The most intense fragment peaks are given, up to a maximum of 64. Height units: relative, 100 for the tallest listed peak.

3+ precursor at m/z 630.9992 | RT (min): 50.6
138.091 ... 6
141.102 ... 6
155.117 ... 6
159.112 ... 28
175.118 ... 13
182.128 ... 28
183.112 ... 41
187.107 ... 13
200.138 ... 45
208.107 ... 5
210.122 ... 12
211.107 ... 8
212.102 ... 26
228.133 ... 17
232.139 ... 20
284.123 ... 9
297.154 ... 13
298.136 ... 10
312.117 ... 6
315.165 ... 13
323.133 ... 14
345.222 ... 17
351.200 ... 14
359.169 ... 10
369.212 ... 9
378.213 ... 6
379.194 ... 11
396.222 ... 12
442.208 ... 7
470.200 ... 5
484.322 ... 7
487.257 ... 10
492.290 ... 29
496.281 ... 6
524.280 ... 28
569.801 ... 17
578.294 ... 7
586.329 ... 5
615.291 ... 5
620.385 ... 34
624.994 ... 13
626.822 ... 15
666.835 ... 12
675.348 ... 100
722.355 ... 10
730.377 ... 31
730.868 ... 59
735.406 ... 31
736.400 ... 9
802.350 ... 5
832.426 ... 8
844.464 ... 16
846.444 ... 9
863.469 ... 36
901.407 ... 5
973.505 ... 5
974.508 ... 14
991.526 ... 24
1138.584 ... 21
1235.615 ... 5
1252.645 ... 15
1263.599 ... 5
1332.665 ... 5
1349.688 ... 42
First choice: QVSVQPNFQQDKFLGR
Reliability: 99%
PTMs: none; Chemical formula: C84H131N25O25; Theoretical neutral mass: 1889.9748 Da; Mass error: +0.5 ppm; Bond coverage: 13 of 15; From protein: Prostaglandin-H2 D-isomerase (PTGDS, P41222); Position in protein: 27-42; Species: Homo sapiens; Neutral mass: 1889.976 Da; Order taken from the database: Q1-V2, V4-Q5
Labelled peaks: 675.348: y11^2, 730.868: y12-NH3^2, 200.138: a2, 1349.688: y11, 863.469: y7, 620.385: y5, 735.406: y6, 730.377: y12-H2O^2, 492.290: y4, 159.112: internal-VS-CO, 524.280: b5-H2O, 212.102: internal-PN, 991.526: y8, 1138.584: y9, 232.139: y2, 228.133: b2, 569.801: y9^2, 345.222: y3, 1252.645: y10, 626.822: y10^2, 974.508: y8-NH3, 297.154: b3-H2O, 187.107: internal-VS, 175.118: y1, 315.165: b3, 624.994: parent-H2O^3, 666.835: y11-NH3^2, 396.222: b4-H2O, 210.122: b2-H2O, 298.136: b3-NH3, 359.169: internal-PNF, 487.257: y8-H2O^2, 846.444: y7-NH3, 832.426: y14^2, 211.107: b2-NH3, 1235.615: y10-NH3, 1332.665: y11-NH3

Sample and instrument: The sample comes from Homo sapiens. Recorded for this sample: material: urine; method: MStern blot, Q Exactive, 75 min gradient, DDA. Method used for fragmentation: HCD.